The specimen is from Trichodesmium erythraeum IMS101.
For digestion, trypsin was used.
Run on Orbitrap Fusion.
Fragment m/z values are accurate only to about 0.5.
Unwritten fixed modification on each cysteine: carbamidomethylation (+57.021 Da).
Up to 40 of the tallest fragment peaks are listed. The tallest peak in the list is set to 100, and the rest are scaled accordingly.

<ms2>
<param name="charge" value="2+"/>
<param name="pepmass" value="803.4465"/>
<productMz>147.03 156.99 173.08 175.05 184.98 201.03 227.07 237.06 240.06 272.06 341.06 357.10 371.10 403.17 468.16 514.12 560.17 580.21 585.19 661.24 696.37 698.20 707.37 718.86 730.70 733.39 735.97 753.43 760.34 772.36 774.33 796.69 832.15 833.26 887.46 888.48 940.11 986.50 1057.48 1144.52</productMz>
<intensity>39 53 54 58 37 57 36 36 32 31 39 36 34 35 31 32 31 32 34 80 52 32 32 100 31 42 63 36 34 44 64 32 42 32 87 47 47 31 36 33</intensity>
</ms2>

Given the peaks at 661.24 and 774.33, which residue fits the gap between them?
For a gap of 113.09, the match is leucine or isoleucine (L/I), with residue mass 113.08.

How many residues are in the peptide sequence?
15 amino acid residues.

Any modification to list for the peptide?
No, none to report.

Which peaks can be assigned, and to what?
- y1 +K, 147.03
- y5, 560.17
- y6 +T, 661.24
- y7 +L, 774.33
- y8 +L, 887.46
- y9 +V, 986.50
- y10 +A, 1057.48
- y11 +S, 1144.52
- b2 +SL, 201.03
- a2, 173.08
- y8 iso1, 888.48

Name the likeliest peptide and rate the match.
- SLFNSAVLLTNGEIK, 99%

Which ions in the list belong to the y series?
y1, y5, y6, y7, y8, y9, y10 and y11.

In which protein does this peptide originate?
Glutamine-dependent NAD(+) synthetase (nadE, Q113T9), residues 97 to 111.

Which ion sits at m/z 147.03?
That peak, m/z 147.03, is y1: the last residue (K), charge 1+.

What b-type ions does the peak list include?
b2.